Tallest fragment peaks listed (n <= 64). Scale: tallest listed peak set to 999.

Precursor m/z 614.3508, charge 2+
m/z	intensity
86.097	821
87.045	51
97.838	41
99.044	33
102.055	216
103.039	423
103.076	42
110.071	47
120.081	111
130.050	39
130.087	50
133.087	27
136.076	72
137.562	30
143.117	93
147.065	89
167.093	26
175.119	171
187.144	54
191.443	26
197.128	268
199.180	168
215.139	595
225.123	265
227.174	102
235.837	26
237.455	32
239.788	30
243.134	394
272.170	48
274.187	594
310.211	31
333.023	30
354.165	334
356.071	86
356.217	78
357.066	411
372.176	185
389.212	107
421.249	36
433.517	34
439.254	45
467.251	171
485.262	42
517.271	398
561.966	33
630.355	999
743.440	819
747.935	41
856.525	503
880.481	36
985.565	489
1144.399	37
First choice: ELELLLQDVR
Conf.: very strong, 99%
Precursor neutral mass: 1226.687 Da
Marked peaks:
86.097	821	Imm-L/I
87.045	51	?
97.838	41	?
99.044	33	?
102.055	216	a_1
103.039	423	?
103.076	42	?
110.071	47	?
120.081	111	?
130.050	39	?
130.087	50	?
133.087	27	?
136.076	72	?
137.562	30	?
143.117	93	?
147.065	89	?
167.093	26	?
175.119	171	y_1
187.144	54	?
191.443	26	?
197.128	268	?
199.180	168	LL-CO internal
215.139	595	a_2
225.123	265	b_2-H2O
227.174	102	LL internal
235.837	26	?
237.455	32	?
239.788	30	?
243.134	394	b_2
272.170	48	?
274.187	594	y_2
310.211	31	?
333.023	30	?
354.165	334	b_3-H2O
356.071	86	?
356.217	78	LEL internal
357.066	411	?
372.176	185	b_3
389.212	107	y_3
421.249	36	?
433.517	34	?
439.254	45	?
467.251	171	b_4-H2O
485.262	42	b_4
517.271	398	y_4
561.966	33	?
630.355	999	y_5
743.440	819	y_6
747.935	41	?
856.525	503	y_7
880.481	36	?
985.565	489	y_8
1144.399	37	?

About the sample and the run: The material is from Flavobacterium johnsoniae. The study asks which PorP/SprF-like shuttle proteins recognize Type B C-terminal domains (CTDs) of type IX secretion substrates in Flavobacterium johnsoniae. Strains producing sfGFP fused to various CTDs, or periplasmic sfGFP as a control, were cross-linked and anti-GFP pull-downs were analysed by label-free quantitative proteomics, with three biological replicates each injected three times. Recorded for this sample: strain: CJ1827 (streptomycin-resistant derivative of ATCC 17061); material: cell lysate; medium: Casitone Yeast Extract (CYE); extract: anti-GFP co-immunoprecipitation after DSSO cross-linking. Protein cleavage by trypsin. Analysis was carried out on Q Exactive Plus. Multiply charged fragments may be listed at their singly charged m/z, since the data were charge-deconvoluted.